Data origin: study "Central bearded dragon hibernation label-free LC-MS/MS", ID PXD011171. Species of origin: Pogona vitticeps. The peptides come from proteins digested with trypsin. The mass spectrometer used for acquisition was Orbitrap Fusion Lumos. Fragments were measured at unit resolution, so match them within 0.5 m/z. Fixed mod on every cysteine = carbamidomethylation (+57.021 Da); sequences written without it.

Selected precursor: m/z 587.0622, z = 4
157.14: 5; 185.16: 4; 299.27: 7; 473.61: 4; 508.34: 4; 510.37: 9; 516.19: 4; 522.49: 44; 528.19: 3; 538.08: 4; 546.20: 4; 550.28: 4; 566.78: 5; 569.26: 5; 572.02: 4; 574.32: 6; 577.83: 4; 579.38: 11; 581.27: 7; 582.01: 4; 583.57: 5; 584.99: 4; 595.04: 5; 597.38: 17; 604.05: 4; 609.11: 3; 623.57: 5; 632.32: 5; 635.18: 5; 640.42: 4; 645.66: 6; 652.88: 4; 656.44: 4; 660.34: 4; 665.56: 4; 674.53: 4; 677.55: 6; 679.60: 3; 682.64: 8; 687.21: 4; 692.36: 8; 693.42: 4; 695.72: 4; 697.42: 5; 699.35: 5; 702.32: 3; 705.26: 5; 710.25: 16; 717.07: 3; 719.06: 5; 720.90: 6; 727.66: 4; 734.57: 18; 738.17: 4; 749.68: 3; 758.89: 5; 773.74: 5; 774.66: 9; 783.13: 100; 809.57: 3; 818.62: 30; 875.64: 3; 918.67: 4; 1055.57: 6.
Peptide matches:
1. ALNPNSIAPGYNGPLKEVPHEK	99%
Elemental formula: C105H165N29O32; Calculated monoisotopic mass: 2344.2175 Da; Error: +0.9 ppm; Matched intensity: 49%; Cleavages seen: 6 of 21; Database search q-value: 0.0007; From protein: Myozenin-3 (MYOZ3, A0A6J0UYA4); Protein positions: 147-168; Organism: Pogona vitticeps; Neutral mass: 2344.220 Da
Annotation:
157.14: 5 <none>; 185.16: 4 <b2>; 299.27: 7 <b3>; 473.61: 4 <none>; 508.34: 4 <none>; 510.37: 9 <y4 or b5>; 516.19: 4 <none>; 522.49: 44 <y14³⁺>; 528.19: 3 <none>; 538.08: 4 <none>; 546.20: 4 <none>; 550.28: 4 <none>; 566.78: 5 <none>; 569.26: 5 <none>; 572.02: 4 <none>; 574.32: 6 <none>; 577.83: 4 <none>; 579.38: 11 <b6-H2O>; 581.27: 7 <none>; 582.01: 4 <none>; 583.57: 5 <none>; 584.99: 4 <none>; 595.04: 5 <none>; 597.38: 17 <b6>; 604.05: 4 <none>; 609.11: 3 <none>; 623.57: 5 <none>; 632.32: 5 <none>; 635.18: 5 <none>; 640.42: 4 <none>; 645.66: 6 <none>; 652.88: 4 <none>; 656.44: 4 <none>; 660.34: 4 <none>; 665.56: 4 <none>; 674.53: 4 <none>; 677.55: 6 <none>; 679.60: 3 <none>; 682.64: 8 <none>; 687.21: 4 <none>; 692.36: 8 <none>; 693.42: 4 <none>; 695.72: 4 <none>; 697.42: 5 <none>; 699.35: 5 <none>; 702.32: 3 <none>; 705.26: 5 <none>; 710.25: 16 <none>; 717.07: 3 <none>; 719.06: 5 <none>; 720.90: 6 <none>; 727.66: 4 <none>; 734.57: 18 <y13²⁺>; 738.17: 4 <none>; 749.68: 3 <none>; 758.89: 5 <none>; 773.74: 5 <none>; 774.66: 9 <y14-NH3²⁺>; 783.13: 100 <y14²⁺>; 809.57: 3 <none>; 818.62: 30 <y15²⁺>; 875.64: 3 <none>; 918.67: 4 <none>; 1055.57: 6 <none>.